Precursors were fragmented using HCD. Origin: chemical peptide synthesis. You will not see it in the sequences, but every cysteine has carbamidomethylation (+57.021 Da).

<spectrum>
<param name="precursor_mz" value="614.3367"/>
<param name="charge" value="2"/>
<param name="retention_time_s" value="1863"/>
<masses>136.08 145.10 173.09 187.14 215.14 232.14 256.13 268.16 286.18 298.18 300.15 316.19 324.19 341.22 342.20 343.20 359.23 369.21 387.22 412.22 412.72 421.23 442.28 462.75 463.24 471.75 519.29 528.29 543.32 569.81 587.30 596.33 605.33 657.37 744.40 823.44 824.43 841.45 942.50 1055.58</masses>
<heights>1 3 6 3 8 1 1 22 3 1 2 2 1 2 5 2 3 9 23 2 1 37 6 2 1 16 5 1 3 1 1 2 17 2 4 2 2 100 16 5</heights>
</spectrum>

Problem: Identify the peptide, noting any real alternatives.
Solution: ATLTPSNTPLGR (confidence 99%)

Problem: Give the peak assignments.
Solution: 145.10 a2, 173.09 b2, 187.14 internal TL-CO, 215.14 internal TL, 232.14 y2, 268.16 b3-H2O, 286.18 b3, 298.18 internal TLT-H2O, 316.19 internal TLT, 359.23 a4, 369.21 b4-H2O, 387.22 b4, 412.22 y8-H2O²⁺, 412.72 y8-NH3²⁺, 421.23 y8²⁺, 442.28 y4, 462.75 y9-H2O²⁺, 463.24 y9-NH3²⁺, 471.75 y9²⁺, 519.29 y10-H2O²⁺, 528.29 y10²⁺, 543.32 y5, 569.81 y11-H2O²⁺, 605.33 prec-H2O²⁺, 657.37 y6, 744.40 y7, 823.44 y8-H2O, 824.43 y8-NH3, 841.45 y8, 942.50 y9, 1055.58 y10

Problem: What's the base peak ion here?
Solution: The ion observed at m/z 841.45 is y8. It represents the last 8 residues (PSNTPLGR), charge 1+.

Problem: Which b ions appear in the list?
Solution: b2, b3 and b4.

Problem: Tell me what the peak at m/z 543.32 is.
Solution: The annotation at m/z 543.32 is y5, which stands for the last 5 residues (TPLGR), charge 1+.

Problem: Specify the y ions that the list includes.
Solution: y2, y4, y5, y6, y7, y8, y9 and y10.